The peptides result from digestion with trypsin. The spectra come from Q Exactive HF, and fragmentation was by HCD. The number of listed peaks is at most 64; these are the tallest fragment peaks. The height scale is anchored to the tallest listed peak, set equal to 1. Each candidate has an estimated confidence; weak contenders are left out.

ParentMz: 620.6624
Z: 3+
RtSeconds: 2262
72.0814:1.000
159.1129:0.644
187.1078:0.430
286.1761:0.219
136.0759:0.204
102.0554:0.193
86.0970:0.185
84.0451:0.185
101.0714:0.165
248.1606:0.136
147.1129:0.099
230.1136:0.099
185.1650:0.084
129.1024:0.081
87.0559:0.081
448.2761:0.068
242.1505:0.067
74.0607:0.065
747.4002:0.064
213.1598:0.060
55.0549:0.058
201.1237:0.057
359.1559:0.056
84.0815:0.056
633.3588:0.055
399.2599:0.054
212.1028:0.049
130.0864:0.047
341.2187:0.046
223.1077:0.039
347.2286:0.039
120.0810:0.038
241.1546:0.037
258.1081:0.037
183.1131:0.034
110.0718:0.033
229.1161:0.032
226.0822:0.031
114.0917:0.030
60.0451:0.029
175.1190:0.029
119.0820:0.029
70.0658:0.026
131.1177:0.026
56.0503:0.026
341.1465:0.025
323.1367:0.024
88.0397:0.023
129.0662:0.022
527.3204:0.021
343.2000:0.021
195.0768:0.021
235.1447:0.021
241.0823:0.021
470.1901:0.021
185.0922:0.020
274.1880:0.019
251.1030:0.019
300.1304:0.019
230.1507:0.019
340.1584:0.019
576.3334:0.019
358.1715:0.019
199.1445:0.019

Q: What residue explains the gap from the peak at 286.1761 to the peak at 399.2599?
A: With a residue mass of 113.0841, leucine or isoleucine (L/I) matches the gap of 113.0838.

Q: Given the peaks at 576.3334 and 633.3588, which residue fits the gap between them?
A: The spacing comes out at 57.0254. That corresponds to glycine (G), residue mass 57.0215.

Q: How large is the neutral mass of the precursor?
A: Result 1858.965 Da; calc: (m/z − 1.00728) × 3.

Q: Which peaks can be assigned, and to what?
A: 147.1129 -> y1+ +K, 74.0607 -> y1++, 248.1606 -> y2+ +T, 347.2286 -> y3+ +V, 448.2761 -> y4+ +T, 576.3334 -> y5+ +Q, 633.3588 -> y6+ +G, 747.4002 -> y7+ +N, 187.1078 -> b2+ +SV, 286.1761 -> b3+ +V, 399.2599 -> b4+ +L, 527.3204 -> b5+ +Q, 129.1024 -> y1-H2O+, 130.0864 -> y1-NH3+, 230.1507 -> y2-H2O+, 60.0451 -> a1+, 159.1129 -> a2+, 183.1131 -> int TV-H2O, 185.1650 -> int VL-CO, 199.1445 -> int VV, 201.1237 -> int TV, 212.1028 -> int QT-H2O, 213.1598 -> int VL, 229.1161 -> int EV, 230.1136 -> int QT, 242.1505 -> int LQ, 258.1081 -> int QE, 300.1304 -> int NGQ, 341.1465 -> int TQE-H2O, 341.2187 -> int VLQ, 343.2000 -> int LQT, 358.1715 -> int QTQ, 359.1559 -> int TQE, 72.0814 -> imm(V), 84.0451 -> imm(E-H2O), 84.0815 -> imm(K-NH3), 86.0970 -> imm(L/I), 87.0559 -> imm(N), 101.0714 -> imm(Q), 102.0554 -> imm(E)

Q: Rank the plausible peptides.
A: SVVLQTQEVENGQTVTK
Estimated confidence: secure, 99%

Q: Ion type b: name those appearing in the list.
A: b2, b3, b4 and b5.

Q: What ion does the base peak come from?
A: For m/z 72.0814, the assignment is imm(V): the immonium ion of valine.

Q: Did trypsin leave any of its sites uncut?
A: None were missed.